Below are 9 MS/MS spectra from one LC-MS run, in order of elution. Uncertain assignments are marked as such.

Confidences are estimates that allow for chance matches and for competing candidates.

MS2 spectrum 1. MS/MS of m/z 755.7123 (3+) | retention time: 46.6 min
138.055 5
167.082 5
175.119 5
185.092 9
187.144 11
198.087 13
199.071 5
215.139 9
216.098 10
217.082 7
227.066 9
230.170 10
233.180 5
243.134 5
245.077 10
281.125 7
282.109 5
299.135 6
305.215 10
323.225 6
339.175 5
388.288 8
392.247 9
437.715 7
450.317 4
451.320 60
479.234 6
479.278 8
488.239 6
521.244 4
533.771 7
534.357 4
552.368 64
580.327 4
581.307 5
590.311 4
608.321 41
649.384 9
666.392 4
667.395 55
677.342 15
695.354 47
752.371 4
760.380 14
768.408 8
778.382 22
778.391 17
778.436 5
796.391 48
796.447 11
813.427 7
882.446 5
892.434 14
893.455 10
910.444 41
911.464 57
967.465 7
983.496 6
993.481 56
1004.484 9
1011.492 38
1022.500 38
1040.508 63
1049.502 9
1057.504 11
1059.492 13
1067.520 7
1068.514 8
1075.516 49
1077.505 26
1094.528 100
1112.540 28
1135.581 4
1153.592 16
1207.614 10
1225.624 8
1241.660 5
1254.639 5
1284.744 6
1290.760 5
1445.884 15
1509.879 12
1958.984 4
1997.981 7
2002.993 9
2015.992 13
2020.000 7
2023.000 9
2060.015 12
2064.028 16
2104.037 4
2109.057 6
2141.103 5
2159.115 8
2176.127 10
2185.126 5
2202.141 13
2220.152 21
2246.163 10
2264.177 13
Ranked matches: {"(+304.21)-SSESTNTTIEDEDTK(+304.21)": "99%"}
Precursor mass error: -0.1 ppm
Neutral mass: 2264.115 Da
Marked peaks:
1094.53,b8-H2O
552.37,y2
1040.51,y6
451.32,y1
911.46,y5
993.48,b7-H2O
667.40,y3
695.35,b4
608.32,b3
910.44,b6
1011.49,b7
1022.50,y6-H2O
1112.54,b8
778.39,b5-H2O
1153.59,y7
677.34,b4-H2O
892.43,b6-H2O
198.09,TN-H2O internal
187.14,TI-CO internal
305.22,tag ion
245.08,ED internal
893.46,y5-H2O
1207.61,b9-H2O
216.10,TN internal
215.14,TI internal
227.07,ED-H2O internal
649.38,y3-H2O
392.25,b1
479.28,b2
1225.62,b9
217.08,SE internal
983.50,a7
243.13,IE internal
1254.64,y8
199.07,SE-H2O internal
882.45,a6
590.31,b3-H2O
1135.58,y7-H2O
580.33,a3
534.36,y2-H2O

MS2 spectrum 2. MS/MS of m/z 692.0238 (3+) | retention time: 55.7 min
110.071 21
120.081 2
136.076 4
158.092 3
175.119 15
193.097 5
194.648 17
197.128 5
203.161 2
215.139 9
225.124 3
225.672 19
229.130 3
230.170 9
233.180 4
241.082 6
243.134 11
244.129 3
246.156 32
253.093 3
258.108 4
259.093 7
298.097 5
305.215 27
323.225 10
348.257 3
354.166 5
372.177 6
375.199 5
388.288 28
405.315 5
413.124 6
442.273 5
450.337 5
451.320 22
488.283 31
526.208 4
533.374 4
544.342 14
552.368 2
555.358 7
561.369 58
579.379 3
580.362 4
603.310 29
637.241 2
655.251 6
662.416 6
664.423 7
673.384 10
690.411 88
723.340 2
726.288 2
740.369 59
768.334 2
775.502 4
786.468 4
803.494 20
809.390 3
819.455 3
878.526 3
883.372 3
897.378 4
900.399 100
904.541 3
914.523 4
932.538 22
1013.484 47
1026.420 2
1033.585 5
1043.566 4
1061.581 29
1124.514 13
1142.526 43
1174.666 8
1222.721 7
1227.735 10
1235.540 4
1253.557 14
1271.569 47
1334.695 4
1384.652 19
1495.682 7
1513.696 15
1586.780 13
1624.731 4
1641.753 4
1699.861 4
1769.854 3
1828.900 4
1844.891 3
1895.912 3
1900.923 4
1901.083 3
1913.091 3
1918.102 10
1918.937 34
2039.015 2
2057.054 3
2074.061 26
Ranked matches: {"K(+304.21)QELEEIC(+57.02)HDLEAR": "75%", "(+304.21)-KQELEEIC(+57.02)HDLEAR": "25%"}
Neutral mass: 2073.050 Da
Marked peaks for the leading candidate:
900.40,y7
690.41,b3
740.37,y6
561.37,b2
1013.48,y8
1271.57,y10
1142.53,y9
246.16,y2
488.28,y4
603.31,y5
1061.58,b6
305.22,tag ion
2074.06,p
932.54,b5
110.07,Imm-H
803.49,b4
1384.65,y11
175.12,y1
1513.70,y12
544.34,b2-NH3
1253.56,y10-H2O
1124.51,y9-H2O
1586.78,b10
243.13,EL internal
673.38,b3-NH3
215.14,EL-CO internal
1174.67,b7
259.09,EE internal
1495.68,y12-H2O
662.42,a3
372.18,ELE internal
413.12,C(+57.02)HD internal
241.08,EE-H2O internal
298.10,C(+57.02)H internal
375.20,y3
1033.59,a6
405.32,a1
354.17,ELE-H2O internal
775.50,a4
786.47,b4-NH3
1043.57,b6-H2O
1624.73,y13-NH3
1828.90,b12
533.37,a2
914.52,b5-H2O
1699.86,b11
258.11,QE internal
526.21,IC(+57.02)HD internal
1641.75,y13
1334.70,b8
253.09,HD internal
883.37,y7-NH3
229.13,y2-NH3
158.09,y1-NH3
904.54,a5
225.12,EL-H2O internal
723.34,y6-NH3

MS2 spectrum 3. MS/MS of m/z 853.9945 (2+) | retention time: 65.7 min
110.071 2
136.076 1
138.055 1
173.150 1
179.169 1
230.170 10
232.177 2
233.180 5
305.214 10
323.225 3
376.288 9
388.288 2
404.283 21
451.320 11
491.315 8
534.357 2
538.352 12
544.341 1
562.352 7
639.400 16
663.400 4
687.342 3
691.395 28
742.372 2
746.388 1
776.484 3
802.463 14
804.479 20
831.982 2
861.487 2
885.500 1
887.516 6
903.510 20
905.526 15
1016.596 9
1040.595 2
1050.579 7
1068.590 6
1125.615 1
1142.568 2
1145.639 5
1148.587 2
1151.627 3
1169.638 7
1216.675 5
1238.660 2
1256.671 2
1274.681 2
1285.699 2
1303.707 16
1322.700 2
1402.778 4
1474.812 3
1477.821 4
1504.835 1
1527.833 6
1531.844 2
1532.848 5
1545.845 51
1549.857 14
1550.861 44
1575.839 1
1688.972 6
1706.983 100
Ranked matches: {"(+304.21)-VSAEITYTSK(+304.21)": "99%"}
Precursor mass error: -0.2 ppm
Neutral mass: 1705.974 Da
Marked peaks:
1706.98,p
691.40,b4
404.28,b1
903.51,y5
804.48,b5
639.40,y3
1303.71,y9
905.53,b6
802.46,y4
538.35,y2
451.32,y1
305.21,tag ion
376.29,a1
1016.60,y6
491.32,b2
1050.58,b7-H2O
1169.64,b8
562.35,b3
1068.59,b7
887.52,b6-H2O
1145.64,y7
1216.68,y8
663.40,a4
776.48,a5
1151.63,b8-H2O
1238.66,b9-H2O
1040.60,a7
1256.67,b9
1285.70,y9-H2O
534.36,a3
544.34,b3-H2O
885.50,y5-H2O
136.08,Imm-Y

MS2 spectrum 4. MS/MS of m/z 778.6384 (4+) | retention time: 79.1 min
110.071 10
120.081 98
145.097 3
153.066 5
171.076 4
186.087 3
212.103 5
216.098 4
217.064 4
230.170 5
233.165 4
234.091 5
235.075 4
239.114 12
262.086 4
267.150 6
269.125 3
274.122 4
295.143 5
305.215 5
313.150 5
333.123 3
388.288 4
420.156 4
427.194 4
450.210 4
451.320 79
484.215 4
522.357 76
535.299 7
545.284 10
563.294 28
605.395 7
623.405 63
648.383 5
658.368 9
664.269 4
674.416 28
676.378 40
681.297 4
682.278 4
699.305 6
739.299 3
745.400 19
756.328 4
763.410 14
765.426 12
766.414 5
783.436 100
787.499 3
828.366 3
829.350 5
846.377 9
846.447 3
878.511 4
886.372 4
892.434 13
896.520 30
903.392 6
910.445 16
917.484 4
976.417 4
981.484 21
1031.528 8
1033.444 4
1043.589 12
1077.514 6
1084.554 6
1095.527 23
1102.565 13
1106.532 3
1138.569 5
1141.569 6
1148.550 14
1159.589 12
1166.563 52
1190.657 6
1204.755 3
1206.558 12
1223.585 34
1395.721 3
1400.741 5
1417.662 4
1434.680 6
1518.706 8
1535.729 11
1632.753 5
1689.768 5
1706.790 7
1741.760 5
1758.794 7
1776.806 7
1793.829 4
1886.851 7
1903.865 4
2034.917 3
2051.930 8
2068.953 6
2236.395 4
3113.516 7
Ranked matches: {"HTGPGILSM(+15.99)ANAGPNTNGSQFFIC(+57.02)TAK(+304.21)": "99%"}
Precursor mass error: +0.2 ppm
Neutral mass: 3110.524 Da
Marked peaks:
783.44,y4
120.08,Imm-F
451.32,y1
522.36,y2
623.41,y3
1166.56,b12
676.38,b7
1223.59,b13
896.52,y5
563.29,b6
1095.53,b11
981.48,b10
745.40,b8-H2O
910.45,b9
763.41,b8
1148.55,b12-H2O
892.43,b9-H2O
1102.57,b12-CH4SO
239.11,b2
765.43,y4-H2O
1043.59,y6
1159.59,b13-CH4SO
1206.56,b13-NH3
1535.73,b16
110.07,Imm-H
545.28,b6-H2O
658.37,b7-H2O
2051.93,b21-NH3
1518.71,b16-NH3
1031.53,b11-CH4SO
535.30,a6
1776.81,b19-NH3
1706.79,b18
605.40,y3-H2O
2068.95,b21
1077.51,b11-H2O
1190.66,y7
1434.68,b15
267.15,FF-CO internal
295.14,FF internal
1689.77,b18-NH3
212.10,PN internal
766.41,y4-NH3
305.22,tag ion
648.38,a7
313.15,PNT internal
1138.57,a12
1632.75,b17-NH3
234.09,C(+57.02)T-CO internal
917.48,b10-CH4SO
274.12,IC(+57.02) internal
262.09,C(+57.02)T internal
484.22,PNTNG internal
216.10,NT internal
450.21,b5
427.19,PNTN internal
217.06,SM(+15.99)-H2O internal
1417.66,b15-NH3
420.16,SM(+15.99)AN internal
878.51,y5-H2O
1903.87,b20-H2O
235.08,SM(+15.99) internal
1793.83,b19
186.09,AN internal
269.13,GPN internal
333.12,M(+15.99)AN internal
846.45,b9-CH4SO

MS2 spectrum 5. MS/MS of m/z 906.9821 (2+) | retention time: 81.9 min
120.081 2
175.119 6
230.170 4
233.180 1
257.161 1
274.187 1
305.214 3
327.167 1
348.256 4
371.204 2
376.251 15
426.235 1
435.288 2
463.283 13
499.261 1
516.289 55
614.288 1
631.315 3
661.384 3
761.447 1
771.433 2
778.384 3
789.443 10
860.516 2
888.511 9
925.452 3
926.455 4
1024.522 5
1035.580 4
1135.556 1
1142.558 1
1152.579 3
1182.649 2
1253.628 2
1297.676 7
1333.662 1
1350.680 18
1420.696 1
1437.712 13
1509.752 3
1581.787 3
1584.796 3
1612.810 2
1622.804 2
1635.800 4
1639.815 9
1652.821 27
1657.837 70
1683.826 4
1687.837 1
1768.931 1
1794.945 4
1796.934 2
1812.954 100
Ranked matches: {"(+304.21)-ASPTQVFFDGANVR": "99%"}
Precursor mass error: +0.3 ppm
Neutral mass: 1811.950 Da
Marked peaks:
1812.95,p
516.29,y5
1350.68,y12
376.25,b1
463.28,b2
1437.71,y13
789.44,b5
888.51,b6
1297.68,b9
175.12,y1
1024.52,y9
348.26,a1
1035.58,b7
925.45,y8
778.38,y7
305.21,tag ion
661.38,b4
1152.58,y10
631.32,y6
771.43,b5-H2O
435.29,a2
371.20,y3-NH3
1253.63,y11
120.08,Imm-F
860.52,a6
1182.65,b8
761.45,a5
1333.66,y12-NH3
1135.56,y10-NH3
327.17,PTQ internal
274.19,y2
1420.70,y13-NH3
257.16,y2-NH3
499.26,y5-NH3
614.29,y6-NH3
426.24,PTQV internal

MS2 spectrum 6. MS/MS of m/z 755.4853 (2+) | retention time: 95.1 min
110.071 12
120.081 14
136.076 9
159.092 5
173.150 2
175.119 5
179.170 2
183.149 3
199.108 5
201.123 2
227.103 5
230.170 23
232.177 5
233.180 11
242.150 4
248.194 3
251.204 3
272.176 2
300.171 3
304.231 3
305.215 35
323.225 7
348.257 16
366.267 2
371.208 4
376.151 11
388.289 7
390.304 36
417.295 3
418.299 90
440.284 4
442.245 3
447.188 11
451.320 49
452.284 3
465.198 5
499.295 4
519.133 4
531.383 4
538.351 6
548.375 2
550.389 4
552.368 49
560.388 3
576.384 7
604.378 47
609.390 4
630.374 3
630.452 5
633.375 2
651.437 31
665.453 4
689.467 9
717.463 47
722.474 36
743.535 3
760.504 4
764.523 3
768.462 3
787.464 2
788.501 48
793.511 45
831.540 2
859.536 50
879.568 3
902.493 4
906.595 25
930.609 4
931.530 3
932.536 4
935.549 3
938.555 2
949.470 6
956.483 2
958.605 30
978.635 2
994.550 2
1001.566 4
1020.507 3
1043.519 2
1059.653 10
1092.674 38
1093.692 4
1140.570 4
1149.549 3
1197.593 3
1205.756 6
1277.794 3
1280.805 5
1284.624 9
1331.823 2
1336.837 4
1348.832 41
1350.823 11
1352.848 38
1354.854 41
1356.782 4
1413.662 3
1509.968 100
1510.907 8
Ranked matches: {"(+304.21)-IWLAAVTK(+304.21)": "99%"}
Precursor mass error: -1.0 ppm
Neutral mass: 1508.956 Da
Marked peaks:
1509.97,p
418.30,b1
859.54,b5
552.37,y2
451.32,y1
788.50,b4
604.38,b2
717.46,b3
793.51,y5
1092.67,y7
390.30,a1
722.47,y4
305.22,tag ion
651.44,y3
958.61,b6
906.60,y6
1059.65,b7
689.47,a3
576.38,a2
159.09,Imm-W
371.21,WLA internal
242.15,AAV internal
930.61,a6
760.50,a4
442.25,WLAA internal
300.17,WL internal
272.18,WL-CO internal
201.12,VT internal
831.54,a5

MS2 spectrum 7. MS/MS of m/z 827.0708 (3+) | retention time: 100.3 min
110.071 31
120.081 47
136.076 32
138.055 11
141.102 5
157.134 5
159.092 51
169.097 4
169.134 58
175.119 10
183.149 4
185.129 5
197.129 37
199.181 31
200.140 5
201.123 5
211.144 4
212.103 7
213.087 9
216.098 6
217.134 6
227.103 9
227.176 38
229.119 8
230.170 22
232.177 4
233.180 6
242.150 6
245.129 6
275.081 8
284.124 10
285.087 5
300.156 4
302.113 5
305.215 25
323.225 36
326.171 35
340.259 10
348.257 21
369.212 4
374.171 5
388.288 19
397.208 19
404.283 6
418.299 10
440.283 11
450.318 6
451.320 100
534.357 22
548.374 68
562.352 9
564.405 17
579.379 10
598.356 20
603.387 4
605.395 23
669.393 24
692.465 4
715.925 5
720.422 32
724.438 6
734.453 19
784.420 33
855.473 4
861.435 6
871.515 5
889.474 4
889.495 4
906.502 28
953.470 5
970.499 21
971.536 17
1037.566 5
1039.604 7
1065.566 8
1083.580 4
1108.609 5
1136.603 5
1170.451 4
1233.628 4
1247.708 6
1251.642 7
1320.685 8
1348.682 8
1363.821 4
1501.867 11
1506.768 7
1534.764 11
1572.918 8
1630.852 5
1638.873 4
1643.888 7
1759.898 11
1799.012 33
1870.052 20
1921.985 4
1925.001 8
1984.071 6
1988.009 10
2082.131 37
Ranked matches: {"LLLAGYDDFNC(+57.02)NIWDAM(+15.99)K(+304.21)": "99%"}
Precursor mass error: +0.9 ppm
Neutral mass: 2478.191 Da
Marked peaks:
451.32,y1
159.09,Imm-W
120.08,Imm-F
227.18,b2
784.42,y4
720.42,y4-CH4SO
136.08,Imm-Y
199.18,a2
906.50,y5-CH4SO
305.22,tag ion
669.39,y3
605.40,y3-CH4SO
534.36,y2-CH4SO
970.50,y5
598.36,y2
340.26,b3
1065.57,y6-H2O
242.15,LAG internal
861.44,b8
953.47,y5-NH3
1083.58,y6

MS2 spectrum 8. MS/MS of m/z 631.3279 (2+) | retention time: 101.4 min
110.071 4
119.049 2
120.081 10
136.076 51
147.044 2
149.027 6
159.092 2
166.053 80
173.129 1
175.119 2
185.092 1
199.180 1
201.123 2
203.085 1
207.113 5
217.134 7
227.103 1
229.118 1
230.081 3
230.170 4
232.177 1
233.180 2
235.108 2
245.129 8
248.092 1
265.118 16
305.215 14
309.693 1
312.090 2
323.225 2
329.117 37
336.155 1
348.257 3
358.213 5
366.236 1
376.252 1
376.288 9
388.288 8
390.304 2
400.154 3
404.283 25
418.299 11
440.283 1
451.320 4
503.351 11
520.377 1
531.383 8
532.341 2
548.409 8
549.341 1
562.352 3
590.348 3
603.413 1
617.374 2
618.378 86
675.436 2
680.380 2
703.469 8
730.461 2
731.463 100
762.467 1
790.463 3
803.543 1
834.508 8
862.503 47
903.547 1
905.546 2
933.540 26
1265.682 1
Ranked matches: {"(+304.21)-VVDLMAYM(+15.99)": "99%"}
Precursor mass error: -0.5 ppm
Neutral mass: 1260.641 Da
Marked peaks:
731.46,b4
618.38,b3
166.05,y1
136.08,Imm-Y
862.50,b5
329.12,y2
933.54,b6
404.28,b1
265.12,y2-CH4SO
305.22,tag ion
503.35,b2
376.29,a1
834.51,a5
703.47,a4
207.11,AY-CO internal
400.15,y3
201.12,DL-CO internal
905.55,a6
235.11,AY internal
229.12,DL internal
336.16,y3-CH4SO
203.09,MA internal

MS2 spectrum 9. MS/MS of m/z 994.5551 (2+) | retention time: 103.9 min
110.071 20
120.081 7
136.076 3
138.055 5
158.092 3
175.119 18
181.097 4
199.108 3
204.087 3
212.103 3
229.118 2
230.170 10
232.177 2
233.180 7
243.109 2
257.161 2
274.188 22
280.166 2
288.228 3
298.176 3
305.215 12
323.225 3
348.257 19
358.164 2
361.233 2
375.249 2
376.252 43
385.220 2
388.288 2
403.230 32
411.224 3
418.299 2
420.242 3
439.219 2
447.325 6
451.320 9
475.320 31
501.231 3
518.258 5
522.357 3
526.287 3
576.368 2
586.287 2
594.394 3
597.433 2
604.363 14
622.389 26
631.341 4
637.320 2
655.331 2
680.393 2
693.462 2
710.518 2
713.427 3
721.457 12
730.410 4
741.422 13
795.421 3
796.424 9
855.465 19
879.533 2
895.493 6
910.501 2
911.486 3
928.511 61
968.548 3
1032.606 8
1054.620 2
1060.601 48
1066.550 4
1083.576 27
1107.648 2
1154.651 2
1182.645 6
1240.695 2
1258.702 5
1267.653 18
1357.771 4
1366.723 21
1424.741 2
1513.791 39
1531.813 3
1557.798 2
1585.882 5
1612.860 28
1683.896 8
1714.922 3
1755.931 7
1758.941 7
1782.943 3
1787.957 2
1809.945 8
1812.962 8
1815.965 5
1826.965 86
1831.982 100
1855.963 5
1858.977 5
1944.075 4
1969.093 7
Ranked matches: {"(+304.21)-AVFVDLE(-18.01)PTVIDEVR": "50%", "(+304.21)-AVFVD(-18.01)LEPTVIDEVR": "40%"}
Neutral mass: 1987.096 Da
Marked peaks for the leading candidate:
928.51,y8
1060.60,b7
376.25,b1
1513.79,y13
403.23,y3
475.32,b2
1612.86,y14
622.39,b3
274.19,y2
1366.72,y12
348.26,a1
1267.65,y11
175.12,y1
305.22,tag ion
721.46,b4
1032.61,a7
120.08,Imm-F
447.33,a2
518.26,y4
1585.88,b12
1258.70,b9
181.10,PT-H2O internal
631.34,y5
1357.77,b10
730.41,y6
526.29,PTVID internal
158.09,y1-NH3
594.39,a3
1714.92,b13
911.49,y8-NH3
199.11,PT internal
298.18,PTV internal
501.23,y4-NH3
693.46,a4
280.17,PTV-H2O internal
257.16,y2-NH3
439.22,VDLE(-18.01) internal
655.33,PTVIDE internal
1240.70,b9-H2O
385.22,y3-H2O
229.12,DL internal
910.50,y8-H2O

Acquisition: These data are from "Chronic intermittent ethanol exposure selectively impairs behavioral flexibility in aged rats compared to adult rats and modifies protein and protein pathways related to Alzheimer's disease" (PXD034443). The sample comes from Rattus norvegicus. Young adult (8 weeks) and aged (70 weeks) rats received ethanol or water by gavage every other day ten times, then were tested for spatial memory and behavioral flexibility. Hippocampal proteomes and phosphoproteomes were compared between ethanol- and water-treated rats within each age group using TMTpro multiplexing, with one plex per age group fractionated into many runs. The digesting enzyme was trypsin. Instrument = Q Exactive HF.